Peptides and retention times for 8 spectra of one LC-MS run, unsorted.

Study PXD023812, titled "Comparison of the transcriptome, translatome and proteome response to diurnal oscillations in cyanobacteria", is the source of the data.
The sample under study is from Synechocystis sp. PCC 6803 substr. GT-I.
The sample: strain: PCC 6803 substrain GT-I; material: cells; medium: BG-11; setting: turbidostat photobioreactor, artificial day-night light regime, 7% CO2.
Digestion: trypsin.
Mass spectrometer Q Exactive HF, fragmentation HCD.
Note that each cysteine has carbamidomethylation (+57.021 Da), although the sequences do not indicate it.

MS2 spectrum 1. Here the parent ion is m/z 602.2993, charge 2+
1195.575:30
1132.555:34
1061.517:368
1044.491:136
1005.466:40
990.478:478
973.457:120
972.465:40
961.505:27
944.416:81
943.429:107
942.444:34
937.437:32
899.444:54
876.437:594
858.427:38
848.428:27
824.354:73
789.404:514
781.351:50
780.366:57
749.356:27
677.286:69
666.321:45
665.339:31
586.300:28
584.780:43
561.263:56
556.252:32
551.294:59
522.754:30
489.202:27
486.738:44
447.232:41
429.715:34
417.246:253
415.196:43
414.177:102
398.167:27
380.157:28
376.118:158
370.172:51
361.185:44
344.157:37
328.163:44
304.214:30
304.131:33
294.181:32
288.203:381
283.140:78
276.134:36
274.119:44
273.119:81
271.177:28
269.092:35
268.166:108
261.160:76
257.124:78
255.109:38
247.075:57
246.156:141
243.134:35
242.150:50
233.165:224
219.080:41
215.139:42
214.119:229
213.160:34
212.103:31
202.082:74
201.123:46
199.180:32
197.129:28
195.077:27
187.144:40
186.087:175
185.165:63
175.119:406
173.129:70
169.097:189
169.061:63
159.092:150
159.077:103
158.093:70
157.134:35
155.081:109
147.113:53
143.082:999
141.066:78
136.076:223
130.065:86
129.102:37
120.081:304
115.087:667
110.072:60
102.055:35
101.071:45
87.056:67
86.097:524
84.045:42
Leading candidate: AAANSWWEIR (prob. 99%)
Annotation: 84.045 = immonium E-18; 86.097 = immonium L/I; 87.056 = immonium N; 102.055 = immonium E; 115.087 = a2; 143.082 = b2; 158.093 = y1-17; 159.092 = immonium W; 175.119 = y1; 186.087 = internal AN; 202.082 = internal NS; 214.119 = b3; 215.139 = internal EI-28; 243.134 = internal EI; 255.109 = internal ANS-18; 257.124 = internal AAN; 271.177 = y2-17; 273.119 = internal ANS; 274.119 = internal SW; 288.203 = y2; 328.163 = b4; 344.157 = internal AANS; 398.167 = b5-17; 415.196 = b5; 417.246 = y3; 429.715 = y6-18^2; 486.738 = y7-18^2; 522.754 = y8-17^2; 586.300 = y4-17; 789.404 = y5; 858.427 = y6-18; 876.437 = y6; 972.465 = y7-18; 973.457 = y7-17; 990.478 = y7; 1044.491 = y8-17; 1061.517 = y8; 1132.555 = y9
RT: 46.2 min

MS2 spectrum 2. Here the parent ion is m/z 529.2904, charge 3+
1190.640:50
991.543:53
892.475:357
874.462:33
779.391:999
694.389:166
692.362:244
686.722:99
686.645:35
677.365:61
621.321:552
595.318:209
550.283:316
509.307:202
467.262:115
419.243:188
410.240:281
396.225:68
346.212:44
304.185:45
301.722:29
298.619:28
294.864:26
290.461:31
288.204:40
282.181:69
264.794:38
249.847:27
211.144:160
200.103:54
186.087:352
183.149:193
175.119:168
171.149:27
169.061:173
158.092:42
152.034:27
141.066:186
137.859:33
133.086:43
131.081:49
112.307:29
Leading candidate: ANPLAQVLSAAMMLR (prob. 99%)
Annotation: 158.092 = a2; 169.061 = b2-17; 175.119 = y1; 183.149 = internal PL-28; 186.087 = b2; 200.103 = internal AQ; 211.144 = internal PL; 282.181 = internal PLA; 288.204 = y2; 396.225 = b4; 410.240 = internal PLAQ; 419.243 = y3; 467.262 = b5; 509.307 = internal PLAQV; 550.283 = y4; 595.318 = b6; 621.321 = y5; 677.365 = b7-17; 692.362 = y6; 694.389 = b7; 779.391 = y7; 874.462 = y8-18; 892.475 = y8; 991.543 = y9; 1190.640 = y11
RT: 73.9 min

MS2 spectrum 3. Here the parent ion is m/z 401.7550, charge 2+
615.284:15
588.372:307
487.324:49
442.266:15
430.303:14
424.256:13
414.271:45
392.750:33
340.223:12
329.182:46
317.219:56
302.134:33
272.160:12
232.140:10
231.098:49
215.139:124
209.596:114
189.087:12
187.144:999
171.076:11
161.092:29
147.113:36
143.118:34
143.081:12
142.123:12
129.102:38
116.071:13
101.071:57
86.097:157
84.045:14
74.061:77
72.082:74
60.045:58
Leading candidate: TITGLGLK (prob. 99%)
Annotation: 74.061 = a1; 86.097 = immonium L/I; 129.102 = y1-18; 147.113 = y1; 187.144 = a2; 215.139 = b2; 272.160 = internal ITG; 317.219 = y3; 329.182 = internal TGLG; 392.750 = p-18^2; 430.303 = y4; 487.324 = y5; 588.372 = y6
RT: 34.2 min

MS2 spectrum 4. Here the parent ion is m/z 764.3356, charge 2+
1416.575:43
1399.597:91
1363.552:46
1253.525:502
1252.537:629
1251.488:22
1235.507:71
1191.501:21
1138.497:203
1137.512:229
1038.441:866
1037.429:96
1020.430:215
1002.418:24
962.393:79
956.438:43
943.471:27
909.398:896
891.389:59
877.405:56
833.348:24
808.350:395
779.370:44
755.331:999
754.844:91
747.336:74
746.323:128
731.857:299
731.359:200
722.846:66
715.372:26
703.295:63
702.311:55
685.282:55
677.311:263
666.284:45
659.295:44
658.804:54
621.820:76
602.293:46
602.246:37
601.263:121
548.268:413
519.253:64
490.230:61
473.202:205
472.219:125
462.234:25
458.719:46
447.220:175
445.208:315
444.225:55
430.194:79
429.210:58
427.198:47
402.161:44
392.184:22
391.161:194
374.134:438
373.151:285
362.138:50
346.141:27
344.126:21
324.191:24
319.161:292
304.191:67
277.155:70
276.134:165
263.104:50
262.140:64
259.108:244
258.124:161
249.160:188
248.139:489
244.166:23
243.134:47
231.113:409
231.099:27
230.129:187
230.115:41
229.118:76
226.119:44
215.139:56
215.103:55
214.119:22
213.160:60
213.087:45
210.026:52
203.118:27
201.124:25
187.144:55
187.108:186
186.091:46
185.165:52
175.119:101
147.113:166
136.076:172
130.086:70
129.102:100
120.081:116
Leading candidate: QFDVETMETQGDK (prob. 99%)
Annotation: 120.081 = immonium F; 129.102 = y1-18; 130.086 = y1-17; 147.113 = y1; 187.108 = internal DV-28; 201.124 = internal VE-28; 213.087 = internal ET-18; 215.103 = internal DV; 229.118 = internal VE; 230.115 = internal TQ; 231.099 = internal ET; 248.139 = a2; 258.124 = b2-18; 259.108 = b2-17; 262.140 = y2; 263.104 = internal FD; 276.134 = b2; 319.161 = y3; 344.126 = internal ETM-18; 362.138 = internal ETM; 373.151 = b3-18; 374.134 = b3-17; 391.161 = b3; 402.161 = internal TQGD; 429.210 = y4-18; 430.194 = y4-17; 447.220 = y4; 462.234 = a4; 472.219 = b4-18; 473.202 = b4-17; 490.230 = b4; 548.268 = y5; 601.263 = b5-18; 602.246 = b5-17; 659.295 = y6-18; 677.311 = y6; 702.311 = b6-18; 703.295 = b6-17; 755.331 = p-18^2; 808.350 = y7; 833.348 = b7-18; 891.389 = y8-18; 909.398 = y8; 962.393 = b8-18; 1020.430 = y9-18; 1038.441 = y9; 1137.512 = y10; 1191.501 = b10-18; 1235.507 = y11-17; 1252.537 = y11; 1363.552 = b12-18; 1399.597 = y12
RT: 36.1 min

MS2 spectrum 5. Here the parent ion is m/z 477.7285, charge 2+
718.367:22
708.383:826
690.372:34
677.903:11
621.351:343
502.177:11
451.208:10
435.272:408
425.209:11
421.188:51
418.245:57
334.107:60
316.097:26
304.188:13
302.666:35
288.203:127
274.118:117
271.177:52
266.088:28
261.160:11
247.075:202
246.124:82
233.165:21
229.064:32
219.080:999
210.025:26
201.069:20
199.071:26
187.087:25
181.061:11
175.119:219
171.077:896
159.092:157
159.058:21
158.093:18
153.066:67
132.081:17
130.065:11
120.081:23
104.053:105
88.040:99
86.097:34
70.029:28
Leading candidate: DMSWFLR (prob. 99%)
Annotation: 86.097 = immonium L/I; 88.040 = a1; 104.053 = immonium M; 120.081 = immonium F; 158.093 = y1-17; 159.092 = immonium W; 175.119 = y1; 219.080 = a2; 229.064 = b2-18; 233.165 = internal FL-28; 246.124 = internal SW-28; 247.075 = b2; 261.160 = internal FL; 271.177 = y2-17; 274.118 = internal SW; 288.203 = y2; 302.666 = y4-17^2; 316.097 = b3-18; 334.107 = b3; 418.245 = y3-17; 421.188 = internal SWF; 435.272 = y3; 502.177 = b4-18; 621.351 = y4; 690.372 = y5-18; 708.383 = y5
RT: 58.1 min

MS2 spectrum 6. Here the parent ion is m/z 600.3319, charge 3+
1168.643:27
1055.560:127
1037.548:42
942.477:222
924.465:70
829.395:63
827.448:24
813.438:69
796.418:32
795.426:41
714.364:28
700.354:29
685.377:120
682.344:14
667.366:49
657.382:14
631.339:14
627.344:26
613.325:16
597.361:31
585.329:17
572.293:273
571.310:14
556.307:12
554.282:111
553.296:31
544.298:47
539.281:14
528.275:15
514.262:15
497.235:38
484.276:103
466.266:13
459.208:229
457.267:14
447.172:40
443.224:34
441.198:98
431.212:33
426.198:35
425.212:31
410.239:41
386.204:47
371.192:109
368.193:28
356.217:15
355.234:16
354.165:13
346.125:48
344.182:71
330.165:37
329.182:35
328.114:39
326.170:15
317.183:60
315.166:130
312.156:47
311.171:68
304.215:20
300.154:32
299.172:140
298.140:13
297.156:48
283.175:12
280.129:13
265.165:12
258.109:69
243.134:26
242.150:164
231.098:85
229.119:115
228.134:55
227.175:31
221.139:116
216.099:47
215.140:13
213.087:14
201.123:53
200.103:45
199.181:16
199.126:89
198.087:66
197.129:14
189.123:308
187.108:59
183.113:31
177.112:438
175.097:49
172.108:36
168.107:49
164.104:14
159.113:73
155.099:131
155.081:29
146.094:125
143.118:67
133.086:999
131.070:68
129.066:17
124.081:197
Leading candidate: LDTEILQEILQSVQAV (prob. 99%)
Annotation: 189.123 = y2; 201.123 = a2; 229.119 = b2; 297.156 = internal QSV-18; 299.172 = y3-18; 300.154 = y3-17; 311.171 = internal LQS-18; 312.156 = b3-18; 315.166 = internal QSV; 317.183 = y3; 326.170 = internal TEI-18; 328.114 = internal DTE-18; 329.182 = internal LQS; 330.165 = b3; 344.182 = internal TEI; 346.125 = internal DTE; 355.234 = internal ILQ; 356.217 = internal EIL; 371.192 = internal LQE; 386.204 = internal SVQA; 431.212 = a4; 441.198 = b4-18; 443.224 = internal QSVQ; 457.267 = internal TEIL; 459.208 = b4; 484.276 = internal EILQ; 544.298 = a5; 554.282 = b5-18; 572.293 = b5; 613.325 = y6-18; 631.339 = y6; 657.382 = a6; 667.366 = b6-18; 685.377 = b6; 795.426 = b7-18; 813.438 = b7; 924.465 = b8-18; 942.477 = b8; 1037.548 = b9-18; 1055.560 = b9; 1168.643 = b10
RT: 92.2 min

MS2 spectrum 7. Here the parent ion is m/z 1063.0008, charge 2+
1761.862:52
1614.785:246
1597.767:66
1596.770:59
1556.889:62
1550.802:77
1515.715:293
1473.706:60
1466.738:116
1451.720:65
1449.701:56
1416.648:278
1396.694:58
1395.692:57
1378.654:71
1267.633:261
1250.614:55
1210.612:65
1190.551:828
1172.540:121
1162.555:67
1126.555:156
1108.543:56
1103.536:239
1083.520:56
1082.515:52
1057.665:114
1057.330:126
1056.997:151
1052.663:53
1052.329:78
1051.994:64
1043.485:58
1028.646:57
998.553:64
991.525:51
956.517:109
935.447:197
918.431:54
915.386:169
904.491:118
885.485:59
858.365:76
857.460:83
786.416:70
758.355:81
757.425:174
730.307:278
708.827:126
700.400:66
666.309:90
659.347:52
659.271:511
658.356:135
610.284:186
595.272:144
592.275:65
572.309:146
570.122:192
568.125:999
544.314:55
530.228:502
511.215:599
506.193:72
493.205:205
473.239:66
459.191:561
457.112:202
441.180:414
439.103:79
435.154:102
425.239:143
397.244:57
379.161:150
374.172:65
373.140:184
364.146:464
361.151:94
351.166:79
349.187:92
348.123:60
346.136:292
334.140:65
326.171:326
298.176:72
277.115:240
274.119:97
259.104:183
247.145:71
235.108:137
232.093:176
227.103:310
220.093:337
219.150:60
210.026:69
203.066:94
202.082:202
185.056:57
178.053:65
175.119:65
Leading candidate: (-17.03)-QISM(+15.99)AEAQGKFPEVVFSGSN (prob. 99%)
Annotation: 202.082 = y2-18; 203.066 = y2-17; 219.150 = internal VF-28; 220.093 = y2; 227.103 = internal PE; 232.093 = internal SGS; 235.108 = internal FS; 247.145 = internal VF; 259.104 = y3-18; 277.115 = y3; 326.171 = internal PEV; 346.136 = y4-18; 348.123 = internal M(+15.99)AE; 364.146 = y4; 374.172 = internal FPE; 379.161 = internal FSGS; 425.239 = internal PEVV; 435.154 = internal SM(+15.99)AE; 441.180 = b4-18; 459.191 = b4; 473.239 = internal FPEV; 493.205 = y5-18; 511.215 = y5; 530.228 = b5; 572.309 = internal PEVVF; 592.275 = y6-18; 595.272 = b6-64; 610.284 = y6; 659.271 = b6; 666.309 = b7-64; 708.827 = b13^2; 730.307 = b7; 758.355 = b14^2; 858.365 = b8; 915.386 = b9; 935.447 = y9; 1043.485 = b10; 1082.515 = y10; 1083.520 = y10 M+1; 1126.555 = b11-64; 1162.555 = a11; 1172.540 = b11-18; 1190.551 = b11; 1210.612 = y11; 1250.614 = y12-17; 1267.633 = y12; 1378.654 = y13-17; 1395.692 = y13; 1396.694 = y13 M+1; 1416.648 = b13; 1449.701 = y14-17; 1451.720 = b14-64; 1466.738 = y14; 1515.715 = b14; 1596.770 = b15-18; 1597.767 = b15-17; 1614.785 = b15; 1761.862 = b16
RT: 58.9 min

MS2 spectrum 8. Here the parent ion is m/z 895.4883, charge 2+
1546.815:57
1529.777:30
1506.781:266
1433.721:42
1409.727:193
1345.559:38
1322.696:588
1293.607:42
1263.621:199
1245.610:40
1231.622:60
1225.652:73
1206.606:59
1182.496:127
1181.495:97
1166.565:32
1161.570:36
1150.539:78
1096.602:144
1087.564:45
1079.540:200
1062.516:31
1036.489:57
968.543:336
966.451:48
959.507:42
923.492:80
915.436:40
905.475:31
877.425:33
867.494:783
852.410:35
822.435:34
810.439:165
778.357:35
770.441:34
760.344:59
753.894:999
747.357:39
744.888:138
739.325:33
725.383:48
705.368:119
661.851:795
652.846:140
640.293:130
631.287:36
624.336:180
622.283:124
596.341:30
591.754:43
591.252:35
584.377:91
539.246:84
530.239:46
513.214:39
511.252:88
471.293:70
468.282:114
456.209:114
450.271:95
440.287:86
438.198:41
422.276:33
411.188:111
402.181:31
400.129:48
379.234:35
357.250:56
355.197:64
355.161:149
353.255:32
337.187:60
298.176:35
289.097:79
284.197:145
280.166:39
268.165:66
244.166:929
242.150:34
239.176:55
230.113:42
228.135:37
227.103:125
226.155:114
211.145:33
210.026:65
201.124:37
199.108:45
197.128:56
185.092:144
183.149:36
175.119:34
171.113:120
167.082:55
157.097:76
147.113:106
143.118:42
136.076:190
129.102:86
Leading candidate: IGLPSPEQTPGEINIPK (prob. 99%)
Annotation: 129.102 = y1-18; 143.118 = a2; 147.113 = y1; 157.097 = internal PS-28; 167.082 = internal PS-18; 171.113 = b2; 183.149 = internal LP-28; 185.092 = internal PS; 199.108 = internal TP; 211.145 = internal LP; 226.155 = y2-18; 227.103 = internal PE; 228.135 = internal IN; 230.113 = internal QT; 244.166 = y2; 268.165 = internal GLP; 280.166 = internal LPS-18; 284.197 = b3; 298.176 = internal LPS; 355.161 = internal PEQ; 355.197 = internal GLPS; 357.250 = y3; 411.188 = internal PSPE; 440.287 = a5; 450.271 = b5-18; 456.209 = internal PEQT; 468.282 = b5; 471.293 = y4; 511.252 = internal PGEIN; 539.246 = internal PSPEQ; 584.377 = y5; 624.336 = internal PGEINI; 640.293 = internal PSPEQT; 652.846 = y12-18^2; 661.851 = y12^2; 705.368 = y13^2; 744.888 = y14-18^2; 753.894 = y14^2; 770.441 = y7; 810.439 = y15^2; 822.435 = b8; 867.494 = y8; 905.475 = b9-18; 923.492 = b9; 968.543 = y9; 1096.602 = y10; 1206.606 = b12; 1225.652 = y11; 1322.696 = y12; 1409.727 = y13; 1433.721 = b14; 1506.781 = y14; 1529.777 = b15-17; 1546.815 = b15
RT: 47.0 min